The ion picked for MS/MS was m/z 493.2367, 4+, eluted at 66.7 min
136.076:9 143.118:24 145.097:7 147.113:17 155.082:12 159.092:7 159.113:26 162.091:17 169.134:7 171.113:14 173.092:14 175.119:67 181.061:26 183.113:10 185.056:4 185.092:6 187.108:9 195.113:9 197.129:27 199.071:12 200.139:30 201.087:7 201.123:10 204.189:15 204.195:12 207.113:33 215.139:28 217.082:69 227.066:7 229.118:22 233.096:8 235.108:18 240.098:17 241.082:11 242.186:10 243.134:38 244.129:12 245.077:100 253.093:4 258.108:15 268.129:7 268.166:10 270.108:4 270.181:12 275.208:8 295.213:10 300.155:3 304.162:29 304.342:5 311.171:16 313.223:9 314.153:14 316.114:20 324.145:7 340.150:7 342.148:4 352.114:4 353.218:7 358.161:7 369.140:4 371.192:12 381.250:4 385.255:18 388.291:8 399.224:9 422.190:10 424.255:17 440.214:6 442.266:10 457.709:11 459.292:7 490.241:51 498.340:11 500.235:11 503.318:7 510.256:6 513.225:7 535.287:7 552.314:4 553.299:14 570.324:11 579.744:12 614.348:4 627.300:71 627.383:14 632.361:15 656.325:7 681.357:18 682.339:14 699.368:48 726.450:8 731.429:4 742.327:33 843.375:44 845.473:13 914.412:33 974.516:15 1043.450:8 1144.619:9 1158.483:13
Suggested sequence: AKLEQEIDEATDHWER
How sure: 99%
Modifications: none
Explained intensity: 41%
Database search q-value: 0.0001
Matched peaks: [(175.119, "y1"), (304.162, "y2"), (490.241, "y3"), (627.300, "y4"), (314.153, "y4++"), (742.327, "y5"), (843.375, "y6"), (422.190, "y6++"), (914.412, "y7"), (457.709, "y7++"), (1043.450, "y8"), (1158.483, "y9"), (579.744, "y9++"), (200.139, "b2"), (313.223, "b3"), (442.266, "b4"), (570.324, "b5"), (699.368, "b6"), (513.225, "y8-H2O++"), (183.113, "b2-NH3"), (295.213, "b3-H2O"), (424.255, "b4-H2O"), (552.314, "b5-H2O"), (553.299, "b5-NH3"), (681.357, "b6-H2O"), (682.339, "b6-NH3"), (316.114, "internal DEA"), (340.150, "internal EID-H2O"), (358.161, "internal EID"), (371.192, "internal LEQ"), (500.235, "internal LEQE"), (159.092, "imm(W)")]

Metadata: Digest: trypsin. Acquisition was done on Q Exactive.